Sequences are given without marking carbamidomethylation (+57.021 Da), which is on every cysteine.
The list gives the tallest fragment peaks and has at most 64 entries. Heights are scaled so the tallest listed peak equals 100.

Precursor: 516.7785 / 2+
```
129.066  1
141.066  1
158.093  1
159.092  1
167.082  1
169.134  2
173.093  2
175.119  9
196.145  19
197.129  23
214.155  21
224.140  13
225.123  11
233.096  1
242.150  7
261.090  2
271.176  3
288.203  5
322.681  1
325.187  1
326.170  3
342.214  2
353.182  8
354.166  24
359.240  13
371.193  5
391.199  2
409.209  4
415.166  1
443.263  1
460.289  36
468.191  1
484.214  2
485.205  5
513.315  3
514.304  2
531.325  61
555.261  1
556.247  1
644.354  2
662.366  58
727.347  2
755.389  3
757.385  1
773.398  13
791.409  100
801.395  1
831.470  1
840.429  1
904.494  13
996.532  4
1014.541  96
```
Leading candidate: QLEMATALR (prob. 0.99)
Elemental formula: C43H77N13O14S; Error: -0.9 ppm; Explained intensity: 71%; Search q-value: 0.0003; From protein: Multifunctional protein ADE2 (LOC113494584, A0A7E5VKG6); Observed mass: 1031.542 Da; Residues the ladder does not order: none
Fragment assignments:
y1 175.119
y2 288.203
y3 359.240
y4 460.289
y5 531.325
y6 662.366
y7 791.409
y8 904.494
b2 242.150
b3 371.193
y1-NH3 158.093
y2-NH3 271.176
y3-NH3 342.214
y4-NH3 443.263
y5-H2O 513.315
y5-NH3 514.304
y6-H2O 644.354
y6-H2O++ 322.681
y7-H2O 773.398
b2-H2O 224.140
b2-NH3 225.123
b3-H2O 353.182
b3-NH3 354.166
b4-NH3 485.205
b5-H2O 555.261
b5-NH3 556.247
b7-H2O 727.347
b8-H2O 840.429
a2 214.155
internal-AT 173.093
internal-EM-CO 233.096
internal-EM 261.090

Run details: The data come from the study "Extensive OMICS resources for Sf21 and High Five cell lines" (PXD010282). Species in the dataset: Spodoptera frugiperda and Trichoplusia ni. For digestion, trypsin was used. Note that fragments of known charge are reported as if singly charged.